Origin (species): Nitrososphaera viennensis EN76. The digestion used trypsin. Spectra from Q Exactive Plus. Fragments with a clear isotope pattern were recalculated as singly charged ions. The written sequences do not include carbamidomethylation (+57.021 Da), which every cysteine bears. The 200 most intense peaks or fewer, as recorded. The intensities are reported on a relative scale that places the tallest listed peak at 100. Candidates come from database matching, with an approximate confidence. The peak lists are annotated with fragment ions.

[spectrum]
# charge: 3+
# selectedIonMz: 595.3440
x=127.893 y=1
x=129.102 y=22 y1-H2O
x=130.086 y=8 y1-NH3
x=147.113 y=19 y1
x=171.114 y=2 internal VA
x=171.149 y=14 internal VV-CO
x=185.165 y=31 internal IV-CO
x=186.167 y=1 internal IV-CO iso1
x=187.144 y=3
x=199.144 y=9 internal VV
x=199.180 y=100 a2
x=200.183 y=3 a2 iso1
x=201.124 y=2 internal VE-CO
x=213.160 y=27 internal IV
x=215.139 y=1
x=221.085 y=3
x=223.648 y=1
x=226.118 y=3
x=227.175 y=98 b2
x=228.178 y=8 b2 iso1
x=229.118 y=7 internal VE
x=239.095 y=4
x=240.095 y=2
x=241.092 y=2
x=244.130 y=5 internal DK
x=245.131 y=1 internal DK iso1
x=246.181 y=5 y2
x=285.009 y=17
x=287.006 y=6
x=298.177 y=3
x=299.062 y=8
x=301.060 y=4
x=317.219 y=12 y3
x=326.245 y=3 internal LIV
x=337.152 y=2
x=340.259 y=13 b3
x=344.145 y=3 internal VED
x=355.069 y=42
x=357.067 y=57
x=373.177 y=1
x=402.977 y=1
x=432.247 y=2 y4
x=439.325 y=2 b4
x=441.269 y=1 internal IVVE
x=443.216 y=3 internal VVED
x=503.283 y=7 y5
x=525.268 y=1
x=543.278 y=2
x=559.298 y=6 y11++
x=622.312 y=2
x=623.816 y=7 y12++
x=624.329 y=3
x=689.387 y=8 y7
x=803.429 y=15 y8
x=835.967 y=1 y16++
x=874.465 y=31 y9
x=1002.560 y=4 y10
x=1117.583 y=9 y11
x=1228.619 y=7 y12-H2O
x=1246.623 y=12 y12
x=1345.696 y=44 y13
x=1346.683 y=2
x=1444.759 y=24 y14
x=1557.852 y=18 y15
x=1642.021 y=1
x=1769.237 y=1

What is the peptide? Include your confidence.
{"ILIVVEDKANSVADAVK": "confident, 99%"}